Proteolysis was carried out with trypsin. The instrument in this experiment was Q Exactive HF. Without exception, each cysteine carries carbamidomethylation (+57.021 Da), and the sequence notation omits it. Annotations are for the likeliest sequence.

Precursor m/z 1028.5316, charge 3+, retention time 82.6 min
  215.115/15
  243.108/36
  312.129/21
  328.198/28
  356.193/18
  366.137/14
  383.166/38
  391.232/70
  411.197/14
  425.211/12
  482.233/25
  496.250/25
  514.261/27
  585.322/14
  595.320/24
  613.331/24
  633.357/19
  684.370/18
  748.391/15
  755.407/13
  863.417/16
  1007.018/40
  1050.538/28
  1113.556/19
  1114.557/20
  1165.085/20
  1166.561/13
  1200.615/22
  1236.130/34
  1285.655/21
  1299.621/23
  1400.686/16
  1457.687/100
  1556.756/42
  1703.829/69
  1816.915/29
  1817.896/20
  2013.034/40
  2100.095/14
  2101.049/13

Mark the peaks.
* 391.232 = y_3
* 633.357 = y_5
* 748.391 = y_6
* 863.417 = y_7
* 1113.556 = y_9
* 1299.621 = y_11
* 1400.686 = y_12
* 1457.687 = y_13
* 1556.756 = y_14
* 1703.829 = y_15
* 1816.915 = y_16
* 2013.034 = y_18
* 1007.018 = y_18++
* 2100.095 = y_19
* 1050.538 = y_19++
* 1114.557 = y_20++
* 1165.085 = y_21++
* 1200.615 = y_22++
* 1236.130 = y_23++
* 1285.655 = y_24++
* 243.108 = b_4
* 356.193 = b_5
* 514.261 = b_7
* 613.331 = b_8
* 684.370 = b_9
* 755.407 = b_10
* 425.211 = b_6-H2O
* 496.250 = b_7-H2O
* 595.320 = b_8-H2O
* 215.115 = a_4
* 328.198 = a_5

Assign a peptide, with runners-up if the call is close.
GGGALSAVAATQSPVIFVGTGEHIDDLEPFK
Match probability: 99%